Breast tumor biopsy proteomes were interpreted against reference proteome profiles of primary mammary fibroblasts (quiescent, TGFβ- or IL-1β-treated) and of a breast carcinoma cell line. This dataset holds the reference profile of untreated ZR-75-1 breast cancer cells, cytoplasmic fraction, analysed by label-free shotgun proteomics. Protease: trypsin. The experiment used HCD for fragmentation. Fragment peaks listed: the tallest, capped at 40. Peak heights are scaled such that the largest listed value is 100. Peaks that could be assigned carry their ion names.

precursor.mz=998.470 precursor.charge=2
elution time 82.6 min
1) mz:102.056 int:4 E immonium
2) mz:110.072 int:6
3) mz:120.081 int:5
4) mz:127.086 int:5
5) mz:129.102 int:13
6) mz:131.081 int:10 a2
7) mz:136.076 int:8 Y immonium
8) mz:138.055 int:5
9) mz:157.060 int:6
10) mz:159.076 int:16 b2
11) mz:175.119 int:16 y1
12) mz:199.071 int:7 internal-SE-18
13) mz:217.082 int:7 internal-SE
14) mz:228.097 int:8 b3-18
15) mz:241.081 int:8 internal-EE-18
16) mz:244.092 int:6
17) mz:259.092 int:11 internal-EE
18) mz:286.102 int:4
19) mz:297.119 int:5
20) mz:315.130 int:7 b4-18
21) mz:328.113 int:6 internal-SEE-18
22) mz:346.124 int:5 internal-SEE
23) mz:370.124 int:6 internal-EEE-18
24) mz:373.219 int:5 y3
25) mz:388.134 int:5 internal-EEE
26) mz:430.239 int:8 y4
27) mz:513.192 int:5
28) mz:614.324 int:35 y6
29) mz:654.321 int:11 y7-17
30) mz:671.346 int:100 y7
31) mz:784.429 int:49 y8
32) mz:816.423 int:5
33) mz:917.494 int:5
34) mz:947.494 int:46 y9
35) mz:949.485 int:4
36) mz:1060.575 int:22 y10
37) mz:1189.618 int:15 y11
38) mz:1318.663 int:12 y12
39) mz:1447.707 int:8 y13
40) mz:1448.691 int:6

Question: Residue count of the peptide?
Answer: The peptide has 19 residues.

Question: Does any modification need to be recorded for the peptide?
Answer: No modifications to list.

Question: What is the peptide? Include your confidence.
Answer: SASSSEEEELYLGPSGPTR (prob. 0.90)

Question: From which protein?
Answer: Biogenesis of lysosome-related organelles complex 1 subunit 3 (BLOC1S3, Q6QNY0), residues 30 to 48.